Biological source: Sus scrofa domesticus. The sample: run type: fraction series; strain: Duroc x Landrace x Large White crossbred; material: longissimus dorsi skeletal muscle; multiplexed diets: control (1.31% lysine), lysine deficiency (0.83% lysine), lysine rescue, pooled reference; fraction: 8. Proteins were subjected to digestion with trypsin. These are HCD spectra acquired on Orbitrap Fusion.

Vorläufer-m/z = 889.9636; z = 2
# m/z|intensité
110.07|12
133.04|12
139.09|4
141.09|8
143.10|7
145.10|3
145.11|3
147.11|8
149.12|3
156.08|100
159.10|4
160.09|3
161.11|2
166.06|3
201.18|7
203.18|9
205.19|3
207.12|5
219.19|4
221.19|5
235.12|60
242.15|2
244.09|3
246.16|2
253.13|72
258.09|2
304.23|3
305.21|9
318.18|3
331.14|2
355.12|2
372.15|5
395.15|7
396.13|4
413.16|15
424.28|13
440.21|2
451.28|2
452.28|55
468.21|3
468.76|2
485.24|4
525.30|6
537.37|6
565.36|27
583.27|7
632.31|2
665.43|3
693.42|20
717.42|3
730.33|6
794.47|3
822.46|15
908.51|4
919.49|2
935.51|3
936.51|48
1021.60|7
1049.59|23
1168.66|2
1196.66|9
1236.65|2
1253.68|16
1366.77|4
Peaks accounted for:
156.08 → y1 +H
253.13 → y2 +P
413.16 → y3 +C[Carbamidomethyl]
583.27 → y5 +GI
730.33 → y6 +F
452.28 → b1 +[iTRAQ8plex]-F
565.36 → b2 +I
693.42 → b3 +Q
822.46 → b4 +E
936.51 → b5 +N
1049.59 → b6 +I
1196.66 → b7 +F
1253.68 → b8 +G
1366.77 → b9 +I
235.12 → y2-H2O
395.15 → y3-H2O
919.49 → b5-NH3
1236.65 → b8-NH3
424.28 → a1
537.37 → a2
665.43 → a3
794.47 → a4
908.51 → a5
1021.60 → a6
1168.66 → a7
242.15 → internal-IQ
244.09 → internal-EN
258.09 → internal-C[Carbamidomethyl]P
318.18 → internal-IFG
331.14 → internal-GIC[Carbamidomethyl]
372.15 → internal-QEN
485.24 → internal-IQEN
110.07 → imm(H)
133.04 → imm(C(cam))
Assignment: [iTRAQ8plex]-FIQENIFGIC[Carbamidomethyl]PH (0.99)
Calculated monoisotopic mass: 1777.9128 Da; Precursor mass error: -0.1 ppm; Matched intensity: 82%; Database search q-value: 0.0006; Measured neutral mass: 1777.913 Da; Specificity: one end was not made by the enzyme; Stretches of unproven order: none